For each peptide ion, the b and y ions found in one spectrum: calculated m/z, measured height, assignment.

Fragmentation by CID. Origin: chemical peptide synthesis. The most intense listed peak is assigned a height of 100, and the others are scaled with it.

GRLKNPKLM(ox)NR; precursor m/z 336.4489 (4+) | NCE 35
152.441	1 [b4^3]
175.119	14 [y1]
214.130	9 [b2]
218.602	1 [y3^2]
226.464	5 [y5^3]
228.158	8 [b4^2]
258.815	18 [y6^3]
265.505	4 [b7^3]
275.144	7 [y4^2]
285.180	45 [b5^2]
289.162	5 [y2]
296.829	11 [y7^3]
303.199	21 [b8^3]
327.214	37 [b3]
339.192	1 [y5^2]
339.527	1 [y8^3]
352.211	2 [b9^3]
377.222	6 [y9^3]
387.718	100 [y6^2]
390.225	2 [b10^3]
397.753	4 [b7^2]
436.197	11 [y3]
444.740	29 [y7^2]
454.295	1 [b8^2]
455.309	39 [b4]
549.281	6 [y4]
569.352	1 [b5]
677.376	1 [y5]

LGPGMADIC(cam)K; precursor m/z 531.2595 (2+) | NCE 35
171.113	1 [b2]
268.166	1 [b3]
307.143	2 [y2]
325.187	1 [b4]
369.170	1 [y6^2]
420.228	3 [y3]
446.207	100 [y8^2]
456.228	6 [b5]
474.717	17 [y9^2]
535.254	1 [y4]
606.292	8 [y5]
642.292	2 [b7]
737.332	4 [y6]
755.376	2 [b8]
794.354	6 [y7]
891.406	3 [y8]
915.406	3 [b9]
948.428	3 [y9]

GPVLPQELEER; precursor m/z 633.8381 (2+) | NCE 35
254.150	8 [b3]
304.162	3 [y2]
338.169	1 [y5^2]
367.234	15 [b4]
402.198	1 [y6^2]
433.204	2 [y3]
450.725	7 [y7^2]
464.287	1 [b5]
507.267	11 [y8^2]
546.288	2 [y4]
556.801	1 [y9^2]
592.345	1 [b6]
605.327	1 [y10^2]
675.331	1 [y5]
721.388	1 [b7]
803.389	2 [y6]
834.472	2 [b8]
900.442	100 [y7]
963.515	3 [b9]
1013.526	17 [y8]
1092.557	1 [b10]
1112.595	2 [y9]

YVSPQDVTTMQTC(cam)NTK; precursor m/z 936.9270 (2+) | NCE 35
263.139	1 [b2]
350.171	1 [b3]
362.203	2 [y3]
447.224	1 [b4]
492.218	1 [y8^2]
522.234	4 [y4]
575.282	2 [b5]
592.276	1 [y10^2]
623.282	11 [y5]
690.309	4 [b6]
713.819	1 [y12^2]
751.340	17 [y6]
762.345	100 [y13^2]
789.378	13 [b7]
805.861	90 [y14^2]
855.395	1 [y15^2]
882.381	10 [y7]
890.425	5 [b8]
983.428	15 [y8]
991.473	2 [b9]
1084.476	38 [y9]
1122.514	7 [b10]
1183.545	8 [y10]
1250.572	5 [b11]
1298.572	7 [y11]
1351.620	2 [b12]
1426.630	1 [y12]
1511.651	1 [b13]
1523.683	4 [y13]
1610.715	3 [y14]
1625.693	1 [b14]
1709.783	1 [y15]
1726.741	1 [b15]

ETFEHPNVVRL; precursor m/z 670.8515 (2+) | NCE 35
231.098	1 [b2]
288.203	5 [y2]
349.221	2 [y6^2]
371.164	1 [b6^2]
378.166	3 [b3]
387.271	6 [y3]
417.751	15 [y7^2]
428.185	3 [b7^2]
482.272	3 [y8^2]
486.340	5 [y4]
507.209	2 [b4]
527.254	1 [b9^2]
555.806	22 [y9^2]
600.383	8 [y5]
605.304	40 [b10^2]
606.330	18 [y10^2]
644.267	33 [b5]
697.436	100 [y6]
741.320	1 [b6]
834.494	21 [y7]
855.363	2 [b7]
954.432	4 [b8]
963.537	5 [y8]
1053.500	4 [b9]
1110.605	2 [y9]
1211.653	1 [y10]

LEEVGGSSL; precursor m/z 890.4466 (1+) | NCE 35
306.166	2 [y3]
363.187	2 [y4]
372.177	22 [b3]
420.209	39 [y5]
471.245	43 [b4]
519.277	86 [y6]
528.266	29 [b5]
585.288	40 [b6]
648.320	58 [y7]
672.320	100 [b7]
759.352	97 [b8]
777.362	8 [y8]